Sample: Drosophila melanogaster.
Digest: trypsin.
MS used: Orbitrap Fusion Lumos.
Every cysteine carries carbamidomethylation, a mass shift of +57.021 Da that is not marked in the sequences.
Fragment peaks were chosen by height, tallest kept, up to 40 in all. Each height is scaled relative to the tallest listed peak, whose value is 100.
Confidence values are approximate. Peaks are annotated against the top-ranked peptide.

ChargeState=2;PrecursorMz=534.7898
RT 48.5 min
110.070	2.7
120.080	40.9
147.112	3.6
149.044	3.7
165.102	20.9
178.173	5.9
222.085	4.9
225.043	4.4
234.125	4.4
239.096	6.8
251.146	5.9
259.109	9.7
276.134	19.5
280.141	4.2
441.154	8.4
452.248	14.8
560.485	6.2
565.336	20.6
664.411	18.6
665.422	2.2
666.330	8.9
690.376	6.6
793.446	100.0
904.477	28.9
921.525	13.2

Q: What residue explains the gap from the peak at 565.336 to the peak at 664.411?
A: The spacing comes out at 99.075. That corresponds to valine (V), residue mass 99.068.

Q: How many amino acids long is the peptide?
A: Length: 9 residues.

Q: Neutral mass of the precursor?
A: With 1.00728 as the proton mass, (m/z − 1.00728) × 2 = 1067.565 Da.

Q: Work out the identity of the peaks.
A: 147.112 y1 +K, 565.336 y5, 664.411 y6 +V, 793.446 y7 +E, 276.134 b2 +FQ, 904.477 y8-NH3, 452.248 y8-H2O++, 259.109 b2-NH3, 120.080 Imm-F

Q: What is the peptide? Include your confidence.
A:
#1 FQEVFASLK, probability 98%

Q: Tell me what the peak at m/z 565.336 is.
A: You are looking at y5 at m/z 565.336, which corresponds to the last 5 residues (FASLK), charge 1+.

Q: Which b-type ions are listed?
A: b2.

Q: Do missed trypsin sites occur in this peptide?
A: No site was missed.

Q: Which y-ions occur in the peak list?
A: y1, y5, y6 and y7.